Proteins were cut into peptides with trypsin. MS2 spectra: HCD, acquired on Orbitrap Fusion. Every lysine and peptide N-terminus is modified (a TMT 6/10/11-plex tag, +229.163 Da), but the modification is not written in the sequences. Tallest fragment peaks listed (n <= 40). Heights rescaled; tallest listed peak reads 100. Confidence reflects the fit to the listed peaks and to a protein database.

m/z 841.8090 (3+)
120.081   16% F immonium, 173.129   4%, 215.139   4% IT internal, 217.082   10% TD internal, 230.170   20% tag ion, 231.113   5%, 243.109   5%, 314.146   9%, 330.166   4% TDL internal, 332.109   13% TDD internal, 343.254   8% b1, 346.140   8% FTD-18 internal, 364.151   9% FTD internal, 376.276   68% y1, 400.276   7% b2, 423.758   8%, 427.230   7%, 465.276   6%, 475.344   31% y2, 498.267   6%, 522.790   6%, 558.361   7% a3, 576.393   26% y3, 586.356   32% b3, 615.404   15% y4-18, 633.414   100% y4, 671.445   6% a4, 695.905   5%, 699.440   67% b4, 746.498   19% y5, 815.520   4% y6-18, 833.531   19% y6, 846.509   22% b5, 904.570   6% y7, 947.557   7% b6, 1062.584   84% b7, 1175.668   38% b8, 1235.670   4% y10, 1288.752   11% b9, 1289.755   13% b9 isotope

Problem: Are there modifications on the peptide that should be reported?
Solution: No, nothing to report.

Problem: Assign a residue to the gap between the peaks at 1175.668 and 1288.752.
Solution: The observed gap, 113.084, agrees with the residue mass of leucine or isoleucine (L/I), 113.084.

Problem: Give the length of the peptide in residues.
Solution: 19 amino acid residues.

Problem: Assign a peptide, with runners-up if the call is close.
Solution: IGWIFTDLITDDASIGTVK
Confidence in the match: 99%

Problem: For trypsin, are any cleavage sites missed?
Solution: None.

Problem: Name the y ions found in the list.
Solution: y1, y2, y3, y4, y5, y6, y7 and y10.